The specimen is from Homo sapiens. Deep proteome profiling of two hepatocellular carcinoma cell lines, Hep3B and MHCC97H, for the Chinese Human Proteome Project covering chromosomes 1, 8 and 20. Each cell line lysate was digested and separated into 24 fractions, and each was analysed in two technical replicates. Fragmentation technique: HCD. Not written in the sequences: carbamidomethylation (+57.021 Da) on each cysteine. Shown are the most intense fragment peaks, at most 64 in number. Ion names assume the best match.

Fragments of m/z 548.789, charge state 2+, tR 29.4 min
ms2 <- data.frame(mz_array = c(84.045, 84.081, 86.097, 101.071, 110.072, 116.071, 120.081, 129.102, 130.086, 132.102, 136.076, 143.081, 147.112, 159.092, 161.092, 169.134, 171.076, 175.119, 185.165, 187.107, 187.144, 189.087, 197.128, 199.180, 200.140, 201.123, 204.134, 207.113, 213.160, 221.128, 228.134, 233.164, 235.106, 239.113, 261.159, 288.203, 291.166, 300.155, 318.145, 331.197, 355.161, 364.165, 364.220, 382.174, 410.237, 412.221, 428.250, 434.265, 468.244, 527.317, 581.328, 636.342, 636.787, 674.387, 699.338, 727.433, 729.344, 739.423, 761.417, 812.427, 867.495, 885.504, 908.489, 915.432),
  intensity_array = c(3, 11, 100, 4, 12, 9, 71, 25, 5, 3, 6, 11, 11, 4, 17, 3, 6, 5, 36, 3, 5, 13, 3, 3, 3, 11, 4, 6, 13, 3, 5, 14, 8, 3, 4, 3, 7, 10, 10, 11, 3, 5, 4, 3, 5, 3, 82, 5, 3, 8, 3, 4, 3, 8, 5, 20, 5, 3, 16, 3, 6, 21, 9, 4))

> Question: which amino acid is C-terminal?
That is lysine (K).

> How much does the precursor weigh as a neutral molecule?
1095.563 Da. Working: subtract the proton mass 1.00728 from the m/z, then multiply by 2.

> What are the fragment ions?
{"y1+": 147.112, "y3+": 331.197, "y4+": 428.250, "y5+": 527.317, "y6+": 674.387, "y7+": 761.417, "y8+": 908.489, "b2+": 189.087, "y1-H2O+": 129.102, "y1-NH3+": 130.086, "y4-H2O+": 410.237, "b2-H2O+": 171.076, "b3-H2O+": 318.145, "a2+": 161.092, "internal FSF-H2O": 364.165, "internal FSF": 382.174, "Imm-K-NH3": 84.081, "Imm-F": 120.081}

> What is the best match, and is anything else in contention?
STFSFVPPSK
Estimated confidence: 99%